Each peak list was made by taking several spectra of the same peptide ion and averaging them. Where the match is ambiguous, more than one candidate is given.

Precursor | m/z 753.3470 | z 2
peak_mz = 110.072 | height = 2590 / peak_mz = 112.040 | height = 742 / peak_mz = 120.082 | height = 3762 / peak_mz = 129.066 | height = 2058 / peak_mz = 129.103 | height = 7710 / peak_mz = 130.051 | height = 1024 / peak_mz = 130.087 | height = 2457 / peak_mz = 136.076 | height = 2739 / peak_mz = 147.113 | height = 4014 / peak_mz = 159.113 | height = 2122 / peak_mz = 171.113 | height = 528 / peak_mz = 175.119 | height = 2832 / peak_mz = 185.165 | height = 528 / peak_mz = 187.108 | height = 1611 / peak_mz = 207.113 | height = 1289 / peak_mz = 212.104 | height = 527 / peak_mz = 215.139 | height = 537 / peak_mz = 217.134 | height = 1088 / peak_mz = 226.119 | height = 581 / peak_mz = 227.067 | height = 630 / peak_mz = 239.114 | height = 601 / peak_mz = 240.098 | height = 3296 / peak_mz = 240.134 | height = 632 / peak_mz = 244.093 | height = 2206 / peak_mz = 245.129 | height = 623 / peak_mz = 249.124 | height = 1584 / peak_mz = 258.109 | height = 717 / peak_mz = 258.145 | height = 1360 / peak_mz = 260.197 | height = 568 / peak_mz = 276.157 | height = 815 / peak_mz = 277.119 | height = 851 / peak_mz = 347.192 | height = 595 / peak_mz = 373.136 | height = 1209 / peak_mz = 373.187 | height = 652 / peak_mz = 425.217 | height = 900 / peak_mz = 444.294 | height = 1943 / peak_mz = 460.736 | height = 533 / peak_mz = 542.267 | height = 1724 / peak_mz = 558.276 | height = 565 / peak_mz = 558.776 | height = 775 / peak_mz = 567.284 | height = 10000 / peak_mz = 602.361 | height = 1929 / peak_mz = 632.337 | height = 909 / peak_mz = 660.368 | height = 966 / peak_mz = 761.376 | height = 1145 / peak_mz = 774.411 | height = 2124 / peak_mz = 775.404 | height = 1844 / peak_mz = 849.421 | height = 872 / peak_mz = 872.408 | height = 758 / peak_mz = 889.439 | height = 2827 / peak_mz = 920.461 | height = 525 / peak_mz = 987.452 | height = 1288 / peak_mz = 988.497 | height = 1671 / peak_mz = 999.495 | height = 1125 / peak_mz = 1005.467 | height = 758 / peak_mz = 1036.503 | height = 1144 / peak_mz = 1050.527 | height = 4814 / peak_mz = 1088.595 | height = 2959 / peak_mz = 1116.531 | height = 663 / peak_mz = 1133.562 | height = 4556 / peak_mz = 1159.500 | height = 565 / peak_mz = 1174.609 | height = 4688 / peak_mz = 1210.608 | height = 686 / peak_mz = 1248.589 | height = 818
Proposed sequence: (ac)-SQDPFQEREAEK
How sure: 99%
Other possibilities: n/a
Mods: acetylation on the N-terminus
Calculated monoisotopic mass: 1504.6794 Da
Explained intensity: 47%
Bond coverage: 10 of 11
Taxon: Escherichia coli
What each peak is:
peak_mz = 110.072 | height = 2590 | ion = n/a / peak_mz = 112.040 | height = 742 | ion = n/a / peak_mz = 120.082 | height = 3762 | ion = F immonium / peak_mz = 129.066 | height = 2058 | ion = n/a / peak_mz = 129.103 | height = 7710 | ion = y1-H2O / peak_mz = 130.051 | height = 1024 | ion = b1 / peak_mz = 130.087 | height = 2457 | ion = y1-NH3 / peak_mz = 136.076 | height = 2739 | ion = n/a / peak_mz = 147.113 | height = 4014 | ion = y1 / peak_mz = 159.113 | height = 2122 | ion = n/a / peak_mz = 171.113 | height = 528 | ion = n/a / peak_mz = 175.119 | height = 2832 | ion = n/a / peak_mz = 185.165 | height = 528 | ion = n/a / peak_mz = 187.108 | height = 1611 | ion = n/a / peak_mz = 207.113 | height = 1289 | ion = n/a / peak_mz = 212.104 | height = 527 | ion = n/a / peak_mz = 215.139 | height = 537 | ion = n/a / peak_mz = 217.134 | height = 1088 | ion = n/a / peak_mz = 226.119 | height = 581 | ion = n/a / peak_mz = 227.067 | height = 630 | ion = n/a / peak_mz = 239.114 | height = 601 | ion = n/a / peak_mz = 240.098 | height = 3296 | ion = b2-H2O / peak_mz = 240.134 | height = 632 | ion = n/a / peak_mz = 244.093 | height = 2206 | ion = n/a / peak_mz = 245.129 | height = 623 | ion = n/a / peak_mz = 249.124 | height = 1584 | ion = n/a / peak_mz = 258.109 | height = 717 | ion = b2 / peak_mz = 258.145 | height = 1360 | ion = y2-H2O / peak_mz = 260.197 | height = 568 | ion = n/a / peak_mz = 276.157 | height = 815 | ion = y2 / peak_mz = 277.119 | height = 851 | ion = n/a / peak_mz = 347.192 | height = 595 | ion = y3 / peak_mz = 373.136 | height = 1209 | ion = b3 / peak_mz = 373.187 | height = 652 | ion = int PFQ / peak_mz = 425.217 | height = 900 | ion = n/a / peak_mz = 444.294 | height = 1943 | ion = n/a / peak_mz = 460.736 | height = 533 | ion = n/a / peak_mz = 542.267 | height = 1724 | ion = n/a / peak_mz = 558.276 | height = 565 | ion = y9-H2O++ / peak_mz = 558.776 | height = 775 | ion = y9-NH3++ / peak_mz = 567.284 | height = 10000 | ion = y9++ / peak_mz = 602.361 | height = 1929 | ion = n/a / peak_mz = 632.337 | height = 909 | ion = y5 / peak_mz = 660.368 | height = 966 | ion = n/a / peak_mz = 761.376 | height = 1145 | ion = y6 / peak_mz = 774.411 | height = 2124 | ion = n/a / peak_mz = 775.404 | height = 1844 | ion = n/a / peak_mz = 849.421 | height = 872 | ion = n/a / peak_mz = 872.408 | height = 758 | ion = y7-NH3 / peak_mz = 889.439 | height = 2827 | ion = y7 / peak_mz = 920.461 | height = 525 | ion = n/a / peak_mz = 987.452 | height = 1288 | ion = n/a / peak_mz = 988.497 | height = 1671 | ion = n/a / peak_mz = 999.495 | height = 1125 | ion = n/a / peak_mz = 1005.467 | height = 758 | ion = n/a / peak_mz = 1036.503 | height = 1144 | ion = y8 / peak_mz = 1050.527 | height = 4814 | ion = n/a / peak_mz = 1088.595 | height = 2959 | ion = n/a / peak_mz = 1116.531 | height = 663 | ion = y9-NH3 / peak_mz = 1133.562 | height = 4556 | ion = y9 / peak_mz = 1159.500 | height = 565 | ion = b9 / peak_mz = 1174.609 | height = 4688 | ion = n/a / peak_mz = 1210.608 | height = 686 | ion = n/a / peak_mz = 1248.589 | height = 818 | ion = y10

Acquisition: Species of origin: Escherichia coli. Tandem mass spectra were obtained by HCD.